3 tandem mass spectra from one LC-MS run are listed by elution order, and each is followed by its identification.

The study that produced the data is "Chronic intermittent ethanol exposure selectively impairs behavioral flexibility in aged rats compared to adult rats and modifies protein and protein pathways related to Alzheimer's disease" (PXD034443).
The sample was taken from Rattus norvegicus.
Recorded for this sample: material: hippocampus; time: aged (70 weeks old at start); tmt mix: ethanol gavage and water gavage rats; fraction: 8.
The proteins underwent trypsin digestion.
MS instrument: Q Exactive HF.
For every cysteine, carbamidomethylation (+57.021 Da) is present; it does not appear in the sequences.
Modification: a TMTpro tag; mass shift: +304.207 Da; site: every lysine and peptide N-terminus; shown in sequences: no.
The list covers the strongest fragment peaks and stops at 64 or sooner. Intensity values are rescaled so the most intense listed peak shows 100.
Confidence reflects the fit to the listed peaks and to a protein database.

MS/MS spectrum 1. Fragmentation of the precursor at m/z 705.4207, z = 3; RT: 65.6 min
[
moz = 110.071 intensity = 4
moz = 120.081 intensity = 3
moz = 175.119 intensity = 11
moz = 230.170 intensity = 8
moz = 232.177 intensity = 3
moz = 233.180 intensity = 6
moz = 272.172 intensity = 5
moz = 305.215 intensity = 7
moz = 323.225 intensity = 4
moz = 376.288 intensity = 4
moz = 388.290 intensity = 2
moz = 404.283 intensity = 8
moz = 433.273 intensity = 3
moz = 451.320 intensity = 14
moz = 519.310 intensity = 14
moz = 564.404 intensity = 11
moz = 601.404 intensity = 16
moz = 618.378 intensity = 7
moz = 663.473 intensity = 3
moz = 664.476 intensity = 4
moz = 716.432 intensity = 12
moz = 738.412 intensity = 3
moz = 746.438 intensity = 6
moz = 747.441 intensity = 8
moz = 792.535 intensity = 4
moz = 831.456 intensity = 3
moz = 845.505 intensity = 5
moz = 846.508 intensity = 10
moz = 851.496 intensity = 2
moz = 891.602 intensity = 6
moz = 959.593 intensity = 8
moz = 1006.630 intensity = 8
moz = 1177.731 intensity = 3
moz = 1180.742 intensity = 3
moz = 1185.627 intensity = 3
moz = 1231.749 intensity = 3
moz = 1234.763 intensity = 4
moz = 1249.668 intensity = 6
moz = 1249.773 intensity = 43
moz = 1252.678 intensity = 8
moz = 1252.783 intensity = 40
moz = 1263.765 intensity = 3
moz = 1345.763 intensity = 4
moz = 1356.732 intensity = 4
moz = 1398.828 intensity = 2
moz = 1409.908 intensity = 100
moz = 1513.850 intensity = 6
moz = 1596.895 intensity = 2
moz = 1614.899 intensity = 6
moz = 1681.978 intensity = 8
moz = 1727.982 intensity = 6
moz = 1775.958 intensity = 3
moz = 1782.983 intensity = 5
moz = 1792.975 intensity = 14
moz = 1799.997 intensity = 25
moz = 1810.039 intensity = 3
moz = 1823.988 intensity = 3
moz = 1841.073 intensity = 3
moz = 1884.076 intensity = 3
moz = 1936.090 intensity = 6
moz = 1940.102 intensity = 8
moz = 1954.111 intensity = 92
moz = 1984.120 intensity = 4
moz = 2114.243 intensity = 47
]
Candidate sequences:
- QGTFIKDDTLLVR (fairly confident, 90%)
Explained peaks:
[
moz = 110.071 intensity = 4 ion = ?
moz = 120.081 intensity = 3 ion = imm(F)
moz = 175.119 intensity = 11 ion = y1
moz = 230.170 intensity = 8 ion = ?
moz = 232.177 intensity = 3 ion = ?
moz = 233.180 intensity = 6 ion = ?
moz = 272.172 intensity = 5 ion = ?
moz = 305.215 intensity = 7 ion = intact tag
moz = 323.225 intensity = 4 ion = ?
moz = 376.288 intensity = 4 ion = ?
moz = 388.290 intensity = 2 ion = ?
moz = 404.283 intensity = 8 ion = ?
moz = 433.273 intensity = 3 ion = b1
moz = 451.320 intensity = 14 ion = ?
moz = 519.310 intensity = 14 ion = ?
moz = 564.404 intensity = 11 ion = ?
moz = 601.404 intensity = 16 ion = y5
moz = 618.378 intensity = 7 ion = ?
moz = 663.473 intensity = 3 ion = ?
moz = 664.476 intensity = 4 ion = ?
moz = 716.432 intensity = 12 ion = y6
moz = 738.412 intensity = 3 ion = b4
moz = 746.438 intensity = 6 ion = ?
moz = 747.441 intensity = 8 ion = ?
moz = 792.535 intensity = 4 ion = ?
moz = 831.456 intensity = 3 ion = y7
moz = 845.505 intensity = 5 ion = ?
moz = 846.508 intensity = 10 ion = ?
moz = 851.496 intensity = 2 ion = b5
moz = 891.602 intensity = 6 ion = ?
moz = 959.593 intensity = 8 ion = ?
moz = 1006.630 intensity = 8 ion = ?
moz = 1177.731 intensity = 3 ion = ?
moz = 1180.742 intensity = 3 ion = ?
moz = 1185.627 intensity = 3 ion = ?
moz = 1231.749 intensity = 3 ion = ?
moz = 1234.763 intensity = 4 ion = ?
moz = 1249.668 intensity = 6 ion = ?
moz = 1249.773 intensity = 43 ion = ?
moz = 1252.678 intensity = 8 ion = ?
moz = 1252.783 intensity = 40 ion = ?
moz = 1263.765 intensity = 3 ion = y8
moz = 1345.763 intensity = 4 ion = ?
moz = 1356.732 intensity = 4 ion = ?
moz = 1398.828 intensity = 2 ion = b7
moz = 1409.908 intensity = 100 ion = ?
moz = 1513.850 intensity = 6 ion = b8
moz = 1596.895 intensity = 2 ion = b9-H2O
moz = 1614.899 intensity = 6 ion = b9
moz = 1681.978 intensity = 8 ion = y12
moz = 1727.982 intensity = 6 ion = b10
moz = 1775.958 intensity = 3 ion = ?
moz = 1782.983 intensity = 5 ion = ?
moz = 1792.975 intensity = 14 ion = ?
moz = 1799.997 intensity = 25 ion = ?
moz = 1810.039 intensity = 3 ion = ?
moz = 1823.988 intensity = 3 ion = ?
moz = 1841.073 intensity = 3 ion = b11
moz = 1884.076 intensity = 3 ion = ?
moz = 1936.090 intensity = 6 ion = ?
moz = 1940.102 intensity = 8 ion = ?
moz = 1954.111 intensity = 92 ion = ?
moz = 1984.120 intensity = 4 ion = ?
moz = 2114.243 intensity = 47 ion = p
]

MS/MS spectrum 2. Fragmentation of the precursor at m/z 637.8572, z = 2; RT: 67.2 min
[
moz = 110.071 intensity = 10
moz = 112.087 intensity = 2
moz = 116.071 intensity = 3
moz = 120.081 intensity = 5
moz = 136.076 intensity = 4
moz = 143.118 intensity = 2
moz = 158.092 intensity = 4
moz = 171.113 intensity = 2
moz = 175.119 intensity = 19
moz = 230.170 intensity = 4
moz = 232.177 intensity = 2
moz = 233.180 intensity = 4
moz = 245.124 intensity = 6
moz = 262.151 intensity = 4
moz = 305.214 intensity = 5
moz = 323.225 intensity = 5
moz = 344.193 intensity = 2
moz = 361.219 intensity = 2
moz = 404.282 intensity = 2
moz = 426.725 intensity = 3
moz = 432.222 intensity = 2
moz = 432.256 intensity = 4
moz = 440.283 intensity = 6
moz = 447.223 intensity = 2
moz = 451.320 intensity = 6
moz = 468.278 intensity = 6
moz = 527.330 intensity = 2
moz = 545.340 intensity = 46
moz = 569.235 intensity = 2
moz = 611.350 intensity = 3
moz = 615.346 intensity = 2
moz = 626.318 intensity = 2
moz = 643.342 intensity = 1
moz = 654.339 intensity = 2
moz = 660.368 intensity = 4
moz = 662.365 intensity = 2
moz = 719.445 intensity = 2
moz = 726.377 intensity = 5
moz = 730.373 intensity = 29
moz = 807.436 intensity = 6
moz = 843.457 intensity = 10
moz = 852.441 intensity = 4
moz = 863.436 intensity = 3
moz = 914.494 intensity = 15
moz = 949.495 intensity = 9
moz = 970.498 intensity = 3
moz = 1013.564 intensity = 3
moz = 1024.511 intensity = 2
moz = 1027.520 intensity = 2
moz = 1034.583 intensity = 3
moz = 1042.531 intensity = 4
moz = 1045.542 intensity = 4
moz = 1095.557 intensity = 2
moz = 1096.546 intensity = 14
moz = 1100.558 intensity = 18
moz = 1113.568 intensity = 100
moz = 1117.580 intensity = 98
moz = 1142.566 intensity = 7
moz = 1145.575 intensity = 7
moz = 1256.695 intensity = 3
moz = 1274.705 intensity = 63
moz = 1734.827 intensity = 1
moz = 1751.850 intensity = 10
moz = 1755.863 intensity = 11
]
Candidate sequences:
- YFDIAVSR (confident, 99%)
Explained peaks:
[
moz = 110.071 intensity = 10 ion = ?
moz = 112.087 intensity = 2 ion = imm(R-NH3)
moz = 116.071 intensity = 3 ion = ?
moz = 120.081 intensity = 5 ion = imm(F)
moz = 136.076 intensity = 4 ion = imm(Y)
moz = 143.118 intensity = 2 ion = ?
moz = 158.092 intensity = 4 ion = y1-NH3
moz = 171.113 intensity = 2 ion = ?
moz = 175.119 intensity = 19 ion = y1
moz = 230.170 intensity = 4 ion = ?
moz = 232.177 intensity = 2 ion = ?
moz = 233.180 intensity = 4 ion = ?
moz = 245.124 intensity = 6 ion = y2-NH3
moz = 262.151 intensity = 4 ion = y2
moz = 305.214 intensity = 5 ion = intact tag
moz = 323.225 intensity = 5 ion = ?
moz = 344.193 intensity = 2 ion = y3-NH3
moz = 361.219 intensity = 2 ion = y3
moz = 404.282 intensity = 2 ion = ?
moz = 426.725 intensity = 3 ion = ?
moz = 432.222 intensity = 2 ion = ?
moz = 432.256 intensity = 4 ion = y4
moz = 440.283 intensity = 6 ion = a1
moz = 447.223 intensity = 2 ion = int FDIA
moz = 451.320 intensity = 6 ion = ?
moz = 468.278 intensity = 6 ion = b1
moz = 527.330 intensity = 2 ion = y5-H2O
moz = 545.340 intensity = 46 ion = y5
moz = 569.235 intensity = 2 ion = ?
moz = 611.350 intensity = 3 ion = ?
moz = 615.346 intensity = 2 ion = b2
moz = 626.318 intensity = 2 ion = ?
moz = 643.342 intensity = 1 ion = y6-NH3
moz = 654.339 intensity = 2 ion = ?
moz = 660.368 intensity = 4 ion = y6
moz = 662.365 intensity = 2 ion = ?
moz = 719.445 intensity = 2 ion = ?
moz = 726.377 intensity = 5 ion = ?
moz = 730.373 intensity = 29 ion = b3
moz = 807.436 intensity = 6 ion = y7
moz = 843.457 intensity = 10 ion = b4
moz = 852.441 intensity = 4 ion = ?
moz = 863.436 intensity = 3 ion = ?
moz = 914.494 intensity = 15 ion = b5
moz = 949.495 intensity = 9 ion = ?
moz = 970.498 intensity = 3 ion = ?
moz = 1013.564 intensity = 3 ion = b6
moz = 1024.511 intensity = 2 ion = ?
moz = 1027.520 intensity = 2 ion = ?
moz = 1034.583 intensity = 3 ion = ?
moz = 1042.531 intensity = 4 ion = ?
moz = 1045.542 intensity = 4 ion = ?
moz = 1095.557 intensity = 2 ion = ?
moz = 1096.546 intensity = 14 ion = ?
moz = 1100.558 intensity = 18 ion = ?
moz = 1113.568 intensity = 100 ion = ?
moz = 1117.580 intensity = 98 ion = ?
moz = 1142.566 intensity = 7 ion = ?
moz = 1145.575 intensity = 7 ion = ?
moz = 1256.695 intensity = 3 ion = ?
moz = 1274.705 intensity = 63 ion = p
moz = 1734.827 intensity = 1 ion = ?
moz = 1751.850 intensity = 10 ion = ?
moz = 1755.863 intensity = 11 ion = ?
]

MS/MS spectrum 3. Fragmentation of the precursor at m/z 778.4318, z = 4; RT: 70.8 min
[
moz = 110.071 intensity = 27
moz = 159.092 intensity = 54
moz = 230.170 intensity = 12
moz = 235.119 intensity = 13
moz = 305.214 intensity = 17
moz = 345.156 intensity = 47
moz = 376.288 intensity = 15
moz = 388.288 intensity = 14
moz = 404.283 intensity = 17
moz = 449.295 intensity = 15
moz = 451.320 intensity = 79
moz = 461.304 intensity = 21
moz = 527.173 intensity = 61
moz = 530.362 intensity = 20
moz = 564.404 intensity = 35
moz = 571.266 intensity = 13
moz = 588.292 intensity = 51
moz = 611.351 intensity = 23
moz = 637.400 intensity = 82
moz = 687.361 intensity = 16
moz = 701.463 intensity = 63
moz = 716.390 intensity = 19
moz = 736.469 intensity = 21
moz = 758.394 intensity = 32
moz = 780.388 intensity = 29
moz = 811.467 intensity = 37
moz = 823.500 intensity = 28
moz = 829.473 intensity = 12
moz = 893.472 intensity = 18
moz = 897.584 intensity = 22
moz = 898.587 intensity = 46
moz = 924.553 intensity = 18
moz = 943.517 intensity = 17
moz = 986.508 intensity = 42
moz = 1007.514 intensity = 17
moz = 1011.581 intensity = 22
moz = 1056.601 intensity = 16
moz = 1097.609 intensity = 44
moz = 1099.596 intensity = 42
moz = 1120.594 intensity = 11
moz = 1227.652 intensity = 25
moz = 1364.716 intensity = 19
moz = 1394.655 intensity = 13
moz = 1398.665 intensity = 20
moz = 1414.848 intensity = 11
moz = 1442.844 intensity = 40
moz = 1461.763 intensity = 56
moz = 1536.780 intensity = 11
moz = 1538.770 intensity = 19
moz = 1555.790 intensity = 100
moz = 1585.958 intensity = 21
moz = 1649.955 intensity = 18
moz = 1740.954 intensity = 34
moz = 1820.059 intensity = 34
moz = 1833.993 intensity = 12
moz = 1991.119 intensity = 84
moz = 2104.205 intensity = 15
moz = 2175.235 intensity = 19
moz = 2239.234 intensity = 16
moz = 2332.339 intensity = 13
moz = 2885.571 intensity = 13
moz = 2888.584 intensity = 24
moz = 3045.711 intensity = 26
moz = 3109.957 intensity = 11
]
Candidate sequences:
- VM(+15.99)DNLNLPKPHQIDIAVPANMR (confident, 99%)
Explained peaks:
[
moz = 110.071 intensity = 27 ion = imm(H)
moz = 159.092 intensity = 54 ion = ?
moz = 230.170 intensity = 12 ion = ?
moz = 235.119 intensity = 13 ion = ?
moz = 305.214 intensity = 17 ion = intact tag
moz = 345.156 intensity = 47 ion = ?
moz = 376.288 intensity = 15 ion = a1
moz = 388.288 intensity = 14 ion = ?
moz = 404.283 intensity = 17 ion = b1
moz = 449.295 intensity = 15 ion = ?
moz = 451.320 intensity = 79 ion = ?
moz = 461.304 intensity = 21 ion = ?
moz = 527.173 intensity = 61 ion = ?
moz = 530.362 intensity = 20 ion = ?
moz = 564.404 intensity = 35 ion = ?
moz = 571.266 intensity = 13 ion = y5-NH3
moz = 588.292 intensity = 51 ion = y5
moz = 611.351 intensity = 23 ion = ?
moz = 637.400 intensity = 82 ion = ?
moz = 687.361 intensity = 16 ion = y6
moz = 701.463 intensity = 63 ion = ?
moz = 716.390 intensity = 19 ion = b4-CH4SO
moz = 736.469 intensity = 21 ion = ?
moz = 758.394 intensity = 32 ion = y7
moz = 780.388 intensity = 29 ion = b4
moz = 811.467 intensity = 37 ion = ?
moz = 823.500 intensity = 28 ion = ?
moz = 829.473 intensity = 12 ion = b5-CH4SO
moz = 893.472 intensity = 18 ion = b5
moz = 897.584 intensity = 22 ion = ?
moz = 898.587 intensity = 46 ion = ?
moz = 924.553 intensity = 18 ion = ?
moz = 943.517 intensity = 17 ion = b6-CH4SO
moz = 986.508 intensity = 42 ion = y9
moz = 1007.514 intensity = 17 ion = b6
moz = 1011.581 intensity = 22 ion = ?
moz = 1056.601 intensity = 16 ion = b7-CH4SO
moz = 1097.609 intensity = 44 ion = ?
moz = 1099.596 intensity = 42 ion = y10
moz = 1120.594 intensity = 11 ion = b7
moz = 1227.652 intensity = 25 ion = y11
moz = 1364.716 intensity = 19 ion = y12
moz = 1394.655 intensity = 13 ion = ?
moz = 1398.665 intensity = 20 ion = ?
moz = 1414.848 intensity = 11 ion = ?
moz = 1442.844 intensity = 40 ion = ?
moz = 1461.763 intensity = 56 ion = y13
moz = 1536.780 intensity = 11 ion = ?
moz = 1538.770 intensity = 19 ion = ?
moz = 1555.790 intensity = 100 ion = ?
moz = 1585.958 intensity = 21 ion = b9-CH4SO
moz = 1649.955 intensity = 18 ion = b9
moz = 1740.954 intensity = 34 ion = ?
moz = 1820.059 intensity = 34 ion = b11-CH4SO
moz = 1833.993 intensity = 12 ion = ?
moz = 1991.119 intensity = 84 ion = y15
moz = 2104.205 intensity = 15 ion = y16
moz = 2175.235 intensity = 19 ion = ?
moz = 2239.234 intensity = 16 ion = ?
moz = 2332.339 intensity = 13 ion = ?
moz = 2885.571 intensity = 13 ion = ?
moz = 2888.584 intensity = 24 ion = ?
moz = 3045.711 intensity = 26 ion = ?
moz = 3109.957 intensity = 11 ion = ?
]